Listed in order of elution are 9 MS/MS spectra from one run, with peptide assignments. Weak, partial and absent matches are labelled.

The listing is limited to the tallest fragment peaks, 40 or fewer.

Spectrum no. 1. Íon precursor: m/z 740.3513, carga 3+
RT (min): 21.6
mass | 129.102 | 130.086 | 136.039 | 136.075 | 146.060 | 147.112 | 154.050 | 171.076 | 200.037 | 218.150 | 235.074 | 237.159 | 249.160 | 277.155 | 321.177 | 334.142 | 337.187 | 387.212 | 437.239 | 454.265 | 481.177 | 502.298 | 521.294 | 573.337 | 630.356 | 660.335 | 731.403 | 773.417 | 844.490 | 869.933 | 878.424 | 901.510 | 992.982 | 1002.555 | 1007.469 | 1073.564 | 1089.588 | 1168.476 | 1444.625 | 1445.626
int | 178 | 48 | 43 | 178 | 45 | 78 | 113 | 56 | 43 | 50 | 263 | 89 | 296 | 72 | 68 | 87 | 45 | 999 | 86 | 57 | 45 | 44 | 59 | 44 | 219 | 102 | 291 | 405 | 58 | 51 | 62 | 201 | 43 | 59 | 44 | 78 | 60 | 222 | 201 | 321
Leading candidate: SMVM(+31.99)GTKDTM(+15.99)STGLTGAANVAK
Reliability: 55%
Alternatives: SM(+31.99)VMGTKDTM(+15.99)STGLTGAANVAK [30%]
The fragments leave the site open.
Taxon: Homo sapiens
Identified fragments for the first candidate: [(147.112, "y1+"), (218.150, "y2+"), (502.298, "y5+"), (573.337, "y6+"), (630.356, "y7+"), (731.403, "y8+"), (844.490, "y9+"), (901.510, "y10+"), (1002.555, "y11+"), (1089.588, "y12+"), (869.933, "y18++"), (481.177, "b4+"), (129.102, "y1-H2O+"), (130.086, "y1-NH3+"), (660.335, "y14-H2O++")]

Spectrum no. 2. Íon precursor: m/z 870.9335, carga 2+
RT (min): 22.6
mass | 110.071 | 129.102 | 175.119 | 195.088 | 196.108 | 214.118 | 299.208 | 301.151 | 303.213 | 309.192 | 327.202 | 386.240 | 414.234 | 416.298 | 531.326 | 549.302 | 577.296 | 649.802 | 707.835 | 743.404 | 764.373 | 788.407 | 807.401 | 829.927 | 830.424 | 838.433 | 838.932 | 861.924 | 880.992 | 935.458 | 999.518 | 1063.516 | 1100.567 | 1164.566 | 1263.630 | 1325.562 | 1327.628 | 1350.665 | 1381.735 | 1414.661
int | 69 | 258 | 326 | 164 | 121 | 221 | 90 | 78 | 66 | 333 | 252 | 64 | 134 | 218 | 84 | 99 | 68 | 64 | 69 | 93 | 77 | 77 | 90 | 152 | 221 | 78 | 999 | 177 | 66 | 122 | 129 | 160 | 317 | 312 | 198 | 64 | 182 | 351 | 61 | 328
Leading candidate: (+27.99)-GKLSYTQQM(+15.99)EDLKR
Reliability: 85%
Mods: formylation on the N-terminus and oxidation on M9; Precursor error: +0.7 ppm; Taxon: Homo sapiens
Identified fragments: [(175.119, "y1+"), (303.213, "y2+"), (416.298, "y3+"), (531.326, "y4+"), (807.401, "y6+"), (935.458, "y7+"), (1063.516, "y8+"), (1164.566, "y9+"), (1327.628, "y10+"), (1414.661, "y11+"), (707.835, "y11++"), (764.373, "y12++"), (214.118, "b2+"), (327.202, "b3+"), (414.234, "b4+"), (577.296, "b5+"), (1325.562, "b11+"), (743.404, "y6-CH4SO+"), (999.518, "y8-CH4SO+"), (1100.567, "y9-CH4SO+"), (1263.630, "y10-CH4SO+"), (1350.665, "y11-CH4SO+"), (196.108, "b2-H2O+"), (309.192, "b3-H2O+"), (299.208, "a3+"), (386.240, "a4+"), (549.302, "a5+"), (838.932, "precursor-CH4SO++"), (861.924, "precursor-H2O++")]

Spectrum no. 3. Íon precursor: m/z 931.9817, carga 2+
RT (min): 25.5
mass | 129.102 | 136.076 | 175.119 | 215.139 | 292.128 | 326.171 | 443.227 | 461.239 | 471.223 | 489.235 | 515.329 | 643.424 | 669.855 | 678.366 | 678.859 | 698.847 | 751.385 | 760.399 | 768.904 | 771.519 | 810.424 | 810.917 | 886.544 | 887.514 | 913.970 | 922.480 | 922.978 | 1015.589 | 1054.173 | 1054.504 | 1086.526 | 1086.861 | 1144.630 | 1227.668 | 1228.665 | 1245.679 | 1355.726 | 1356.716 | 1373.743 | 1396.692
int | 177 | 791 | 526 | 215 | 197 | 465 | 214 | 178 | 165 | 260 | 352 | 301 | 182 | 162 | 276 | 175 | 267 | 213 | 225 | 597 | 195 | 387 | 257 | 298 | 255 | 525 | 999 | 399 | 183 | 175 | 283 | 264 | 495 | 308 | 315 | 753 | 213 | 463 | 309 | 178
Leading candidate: no confident match

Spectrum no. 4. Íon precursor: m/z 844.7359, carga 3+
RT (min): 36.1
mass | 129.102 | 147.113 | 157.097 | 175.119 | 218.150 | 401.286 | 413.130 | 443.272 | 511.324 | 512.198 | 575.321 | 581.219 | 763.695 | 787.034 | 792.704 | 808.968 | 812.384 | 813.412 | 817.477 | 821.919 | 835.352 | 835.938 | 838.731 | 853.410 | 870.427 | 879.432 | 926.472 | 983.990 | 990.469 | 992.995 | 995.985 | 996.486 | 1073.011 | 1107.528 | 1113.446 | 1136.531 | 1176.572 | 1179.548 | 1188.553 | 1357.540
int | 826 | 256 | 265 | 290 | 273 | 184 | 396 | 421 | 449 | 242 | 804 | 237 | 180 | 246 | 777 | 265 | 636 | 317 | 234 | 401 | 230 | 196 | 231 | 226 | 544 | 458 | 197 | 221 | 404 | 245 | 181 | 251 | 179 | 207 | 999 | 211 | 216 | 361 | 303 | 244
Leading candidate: unknown

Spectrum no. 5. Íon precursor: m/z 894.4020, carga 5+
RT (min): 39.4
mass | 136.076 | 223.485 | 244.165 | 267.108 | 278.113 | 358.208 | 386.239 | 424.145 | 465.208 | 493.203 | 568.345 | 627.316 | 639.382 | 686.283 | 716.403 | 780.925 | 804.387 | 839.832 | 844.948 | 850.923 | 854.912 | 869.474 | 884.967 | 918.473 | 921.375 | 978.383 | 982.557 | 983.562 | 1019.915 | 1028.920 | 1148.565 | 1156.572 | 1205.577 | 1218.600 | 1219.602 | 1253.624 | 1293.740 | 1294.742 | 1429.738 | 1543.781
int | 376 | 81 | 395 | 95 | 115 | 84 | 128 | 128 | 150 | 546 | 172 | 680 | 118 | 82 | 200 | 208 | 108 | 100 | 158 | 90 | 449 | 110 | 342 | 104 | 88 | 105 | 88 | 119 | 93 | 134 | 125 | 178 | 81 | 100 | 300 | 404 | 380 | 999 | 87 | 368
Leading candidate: QIHM(+15.99)VHKPDDDTDMYN(+0.98)TPYTYNAGLYNPPYSAQSHPAAK
Reliability: 30%
Alternatives: Q(+0.98)IHM(+15.99)VHKPDDDTDMYNTPYTYNAGLYNPPYSAQSHPAAK [5%]; QIHM(+15.99)VHKPDDDTDMYNTPYTYN(+0.98)AGLYNPPYSAQSHPAAK [5%]
The fragments leave the site open.
Identified fragments for the first candidate: [(386.239, "y4+"), (1156.572, "y11+"), (1253.624, "y12+"), (627.316, "y12++"), (850.923, "y16++"), (1205.577, "y22++"), (136.076, "immonium Y")]

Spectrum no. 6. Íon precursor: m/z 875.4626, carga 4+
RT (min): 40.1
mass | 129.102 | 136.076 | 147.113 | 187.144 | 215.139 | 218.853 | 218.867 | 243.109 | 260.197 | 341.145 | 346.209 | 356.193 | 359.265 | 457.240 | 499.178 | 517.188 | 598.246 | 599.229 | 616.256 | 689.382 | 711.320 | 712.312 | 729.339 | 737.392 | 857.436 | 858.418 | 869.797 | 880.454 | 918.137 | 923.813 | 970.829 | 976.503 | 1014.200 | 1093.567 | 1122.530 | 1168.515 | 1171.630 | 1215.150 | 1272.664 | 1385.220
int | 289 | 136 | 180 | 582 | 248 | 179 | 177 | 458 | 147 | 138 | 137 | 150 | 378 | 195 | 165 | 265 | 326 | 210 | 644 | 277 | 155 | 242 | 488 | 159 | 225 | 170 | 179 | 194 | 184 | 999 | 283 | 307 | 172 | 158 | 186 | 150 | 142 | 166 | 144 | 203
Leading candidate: TLNQLGTPQDSPELRQQLQQKQQYTNQLAK selected as M+2
Reliability: 90%
Mods: none; Taxon: Homo sapiens
Identified fragments: [(147.113, "y1+"), (1093.567, "y9+"), (1171.630, "y19++"), (1215.150, "y20++"), (1272.664, "y21++"), (1385.220, "y23++"), (923.813, "y23+++"), (976.503, "y25+++"), (1014.200, "y26+++"), (215.139, "b2+"), (457.240, "b4+"), (129.102, "y1-H2O+"), (187.144, "a2+"), (341.145, "internal-PQD"), (356.193, "internal-LNQ"), (136.076, "immonium Y")]

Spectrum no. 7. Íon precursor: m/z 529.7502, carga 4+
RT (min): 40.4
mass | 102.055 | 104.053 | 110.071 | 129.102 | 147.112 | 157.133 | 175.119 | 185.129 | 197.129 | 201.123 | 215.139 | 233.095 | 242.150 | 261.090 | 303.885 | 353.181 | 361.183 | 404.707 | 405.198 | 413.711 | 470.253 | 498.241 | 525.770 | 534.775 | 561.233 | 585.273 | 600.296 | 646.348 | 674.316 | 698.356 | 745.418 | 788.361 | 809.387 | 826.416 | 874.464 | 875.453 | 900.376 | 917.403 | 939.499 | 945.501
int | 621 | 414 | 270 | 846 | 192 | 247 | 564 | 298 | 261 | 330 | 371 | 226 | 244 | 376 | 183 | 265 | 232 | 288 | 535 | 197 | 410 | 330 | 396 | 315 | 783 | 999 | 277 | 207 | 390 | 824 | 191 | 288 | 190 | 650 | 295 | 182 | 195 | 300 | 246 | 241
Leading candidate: KMEGDLNEMEIQLSHAN(+0.98)R
Reliability: 98%
Mods: deamidation on N17; Precursor error: -0.4 ppm
Identified fragments: [(175.119, "y1+"), (361.183, "y3+"), (498.241, "y4+"), (585.273, "y5+"), (698.356, "y6+"), (826.416, "y7+"), (413.711, "y7++"), (939.499, "y8+"), (470.253, "y8++"), (534.775, "y9++"), (600.296, "y10++"), (561.233, "b5+"), (674.316, "b6+"), (788.361, "b7+"), (917.403, "b8+"), (809.387, "y7-NH3+"), (404.707, "y7-H2O++"), (405.198, "y7-NH3++"), (525.770, "y9-H2O++"), (900.376, "b8-NH3+"), (201.123, "internal-LS"), (233.095, "internal-ME-CO"), (242.150, "internal-IQ"), (261.090, "internal-ME"), (102.055, "immonium E"), (104.053, "immonium M"), (110.071, "immonium H")]

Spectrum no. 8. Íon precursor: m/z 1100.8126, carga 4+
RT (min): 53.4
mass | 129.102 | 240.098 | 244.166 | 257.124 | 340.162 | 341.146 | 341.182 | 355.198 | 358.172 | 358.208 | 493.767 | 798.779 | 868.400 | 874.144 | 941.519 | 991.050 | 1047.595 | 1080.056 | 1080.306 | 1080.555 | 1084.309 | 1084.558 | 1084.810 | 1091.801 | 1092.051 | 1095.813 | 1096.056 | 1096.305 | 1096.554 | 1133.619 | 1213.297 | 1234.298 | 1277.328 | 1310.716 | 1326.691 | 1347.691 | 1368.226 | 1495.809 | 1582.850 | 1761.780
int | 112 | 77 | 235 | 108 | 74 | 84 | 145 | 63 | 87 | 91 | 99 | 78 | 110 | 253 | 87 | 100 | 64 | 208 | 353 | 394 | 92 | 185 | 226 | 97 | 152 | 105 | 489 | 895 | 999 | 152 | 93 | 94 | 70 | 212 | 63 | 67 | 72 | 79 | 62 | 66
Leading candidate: QQTPDKPSPNM(+15.99)FYIDPEKGDIVTVVSPALLDRETLENPK selected as M+2
Reliability: 80%
Identified fragments: [(244.166, "y2+"), (358.208, "y3+"), (493.767, "y8++"), (1495.809, "y13+"), (1582.850, "y14+"), (941.519, "y17++"), (991.050, "y18++"), (1047.595, "y19++"), (1133.619, "y21++"), (798.779, "y22+++"), (1310.716, "y24++"), (874.144, "y24+++"), (1368.226, "y25++"), (1234.298, "y33+++"), (257.124, "b2+"), (358.172, "b3+"), (129.102, "y1-H2O+"), (341.182, "y3-NH3+"), (240.098, "b2-NH3+"), (340.162, "b3-H2O+"), (341.146, "b3-NH3+"), (1761.780, "b15-NH3+"), (1084.309, "precursor-CH4SO++++"), (1095.813, "precursor-H2O++++"), (1096.056, "precursor-NH3++++"), (355.198, "internal-PEK"), (1084.558, "precursor-CH4SO++++ 13C"), (1084.810, "precursor-CH4SO++++ 13C2"), (1096.305, "precursor-NH3++++ 13C"), (1096.554, "precursor-NH3++++ 13C2")]

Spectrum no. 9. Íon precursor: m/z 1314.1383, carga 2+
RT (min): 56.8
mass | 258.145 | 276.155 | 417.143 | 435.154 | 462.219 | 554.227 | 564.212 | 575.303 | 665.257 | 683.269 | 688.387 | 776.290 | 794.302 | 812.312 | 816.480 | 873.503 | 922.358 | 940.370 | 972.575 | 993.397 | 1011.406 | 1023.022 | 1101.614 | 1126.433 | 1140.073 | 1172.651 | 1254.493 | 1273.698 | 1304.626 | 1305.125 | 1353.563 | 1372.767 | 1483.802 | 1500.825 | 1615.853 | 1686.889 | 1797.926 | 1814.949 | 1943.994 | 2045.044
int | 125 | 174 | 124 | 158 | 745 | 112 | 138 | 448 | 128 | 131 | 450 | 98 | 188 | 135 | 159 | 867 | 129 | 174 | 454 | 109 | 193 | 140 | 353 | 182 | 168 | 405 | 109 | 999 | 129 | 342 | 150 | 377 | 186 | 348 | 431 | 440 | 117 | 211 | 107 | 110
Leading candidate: MTDSFTEQADQVTAEVGKLLGEEK selected as M+1
Reliability: 99%
Mods: none; Taxon: Homo sapiens
Identified fragments: [(276.155, "y2+"), (462.219, "y4+"), (575.303, "y5+"), (688.387, "y6+"), (816.480, "y7+"), (873.503, "y8+"), (972.575, "y9+"), (1101.614, "y10+"), (1172.651, "y11+"), (1273.698, "y12+"), (1372.767, "y13+"), (1500.825, "y14+"), (1615.853, "y15+"), (1686.889, "y16+"), (1814.949, "y17+"), (1943.994, "y18+"), (2045.044, "y19+"), (1023.022, "y19++"), (1140.073, "y21++"), (435.154, "b4+"), (683.269, "b6+"), (812.312, "b7+"), (940.370, "b8+"), (1011.406, "b9+"), (1126.433, "b10+"), (1254.493, "b11+"), (1353.563, "b12+"), (258.145, "y2-H2O+"), (1483.802, "y14-NH3+"), (1797.926, "y17-NH3+"), (417.143, "b4-H2O+"), (564.212, "b5-H2O+"), (665.257, "b6-H2O+"), (794.302, "b7-H2O+"), (922.358, "b8-H2O+"), (993.397, "b9-H2O+"), (1304.626, "precursor-H2O++"), (1305.125, "precursor-NH3++")]

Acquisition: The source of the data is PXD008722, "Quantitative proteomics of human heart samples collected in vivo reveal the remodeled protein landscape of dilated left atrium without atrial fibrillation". Source organism: Homo sapiens. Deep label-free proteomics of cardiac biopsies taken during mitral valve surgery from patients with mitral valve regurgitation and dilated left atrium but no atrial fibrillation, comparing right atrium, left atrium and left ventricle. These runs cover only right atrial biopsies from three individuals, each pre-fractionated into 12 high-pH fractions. Recorded for this sample: material: right atrium biopsy; clinical group: mitral valve regurgitation; fraction: 10. Digested with trypsin. Instrument and fragmentation method: Q Exactive, HCD.